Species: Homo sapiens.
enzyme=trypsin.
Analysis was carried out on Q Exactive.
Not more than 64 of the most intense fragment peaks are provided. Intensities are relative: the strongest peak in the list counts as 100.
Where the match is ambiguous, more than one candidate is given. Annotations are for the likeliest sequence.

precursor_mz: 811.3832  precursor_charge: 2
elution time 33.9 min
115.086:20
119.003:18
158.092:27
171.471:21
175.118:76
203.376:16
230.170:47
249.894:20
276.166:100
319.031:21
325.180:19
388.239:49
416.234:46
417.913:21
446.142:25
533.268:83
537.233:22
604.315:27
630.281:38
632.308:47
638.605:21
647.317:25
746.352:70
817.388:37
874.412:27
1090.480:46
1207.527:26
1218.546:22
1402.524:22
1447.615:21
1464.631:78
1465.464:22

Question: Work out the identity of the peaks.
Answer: 175.118 y1; 276.166 y2; 533.268 y4; 647.317 y5; 416.234 b2; 632.308 b4; 746.352 b5; 817.388 b6; 874.412 b7; 158.092 y1-17; 630.281 y5-17; 388.239 a2; 604.315 a4; 230.170 cleaved tag

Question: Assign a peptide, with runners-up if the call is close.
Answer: [TMT6plex]-GESENAGTNQETR
Estimated confidence: high

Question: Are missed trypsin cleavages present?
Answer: It has none.

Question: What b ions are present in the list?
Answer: b2, b4, b5, b6 and b7.

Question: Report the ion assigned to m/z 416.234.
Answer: For m/z 416.234, the assignment is b2: the first 2 residues (GE), charge 1+.

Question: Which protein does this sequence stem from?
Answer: Serine/arginine-rich splicing factor 4 (SRSF4, Q08170), residues 429 to 441.